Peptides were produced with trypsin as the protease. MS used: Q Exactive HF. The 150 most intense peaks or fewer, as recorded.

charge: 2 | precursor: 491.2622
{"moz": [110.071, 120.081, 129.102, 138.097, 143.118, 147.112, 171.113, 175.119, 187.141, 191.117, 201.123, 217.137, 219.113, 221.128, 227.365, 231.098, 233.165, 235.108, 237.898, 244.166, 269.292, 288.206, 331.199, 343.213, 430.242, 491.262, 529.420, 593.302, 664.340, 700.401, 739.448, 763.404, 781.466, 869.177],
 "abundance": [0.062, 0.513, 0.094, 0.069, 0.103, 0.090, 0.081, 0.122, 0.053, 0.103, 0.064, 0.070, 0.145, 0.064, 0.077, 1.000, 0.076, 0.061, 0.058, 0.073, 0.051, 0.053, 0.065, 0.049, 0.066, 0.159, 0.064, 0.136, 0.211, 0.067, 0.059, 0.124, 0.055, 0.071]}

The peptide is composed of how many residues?
It contains 9 residues.

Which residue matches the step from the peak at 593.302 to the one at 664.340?
The spacing of 71.038 matches alanine (A), whose residue mass is 71.037.

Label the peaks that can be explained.
y1 +R 175.119 | y3 +PA 343.213 | y4 +S 430.242 | y5 +Y 593.302 | y6 +A 664.340 | y7 +V 763.404 | b2 +FA 219.113 | a2 191.117 | parent++ 491.262 | imm F 120.081

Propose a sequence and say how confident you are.
#1 FAVAYSPAR (99%)